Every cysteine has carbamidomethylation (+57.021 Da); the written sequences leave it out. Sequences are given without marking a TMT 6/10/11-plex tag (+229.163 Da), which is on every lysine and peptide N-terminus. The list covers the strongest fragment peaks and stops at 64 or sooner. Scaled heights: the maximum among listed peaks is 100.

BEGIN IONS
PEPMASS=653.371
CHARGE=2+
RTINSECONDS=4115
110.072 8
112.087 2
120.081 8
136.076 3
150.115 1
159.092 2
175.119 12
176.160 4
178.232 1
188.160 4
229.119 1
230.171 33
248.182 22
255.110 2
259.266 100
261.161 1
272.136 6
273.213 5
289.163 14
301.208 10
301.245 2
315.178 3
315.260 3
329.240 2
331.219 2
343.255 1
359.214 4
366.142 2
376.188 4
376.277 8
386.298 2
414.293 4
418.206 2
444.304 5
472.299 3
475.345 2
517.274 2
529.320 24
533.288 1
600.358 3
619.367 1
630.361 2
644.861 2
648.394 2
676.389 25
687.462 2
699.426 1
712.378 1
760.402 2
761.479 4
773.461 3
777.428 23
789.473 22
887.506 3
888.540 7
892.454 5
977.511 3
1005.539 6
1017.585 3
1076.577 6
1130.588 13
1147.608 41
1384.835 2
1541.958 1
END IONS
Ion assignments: Imm-R-NH3 at 112.087 | Imm-F at 120.081 | y1+ at 175.119 | whole tag at 230.171 | y2-NH3+ at 272.136 | a1+ at 273.213 | y2+ at 289.163 | b1+ at 301.208 | internal IDF at 376.188 | a2+ at 386.298 | b2+ at 414.293 | y3+ at 418.206 | y4+ at 517.274 | b3+ at 529.320 | y5+ at 630.361 | parent-NH3++ at 644.861 | a4+ at 648.394 | b4+ at 676.389 | y6-NH3+ at 760.402 | a5+ at 761.479 | y6+ at 777.428 | b5+ at 789.473 | b6+ at 888.540 | y7+ at 892.454 | y8+ at 1005.539 | b7+ at 1017.585
Call: AIDFLVENR
Estimated confidence: confident
Monoisotopic mass: 1304.7291 Da | Matched intensity: 46% | Backbone bonds with an ion: 8 of 8 | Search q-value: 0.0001 | Organism: Bacillus subtilis | Neutral mass: 1304.727 Da

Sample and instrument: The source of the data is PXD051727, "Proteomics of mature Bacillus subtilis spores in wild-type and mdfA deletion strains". Derived from Bacillus subtilis PY79. Experimental condition: strain: PY79; material: mature spores; extract: high pH reversed-phase peptide fraction; fraction: 6. The proteins had been digested by trypsin. Instrument = Orbitrap Fusion.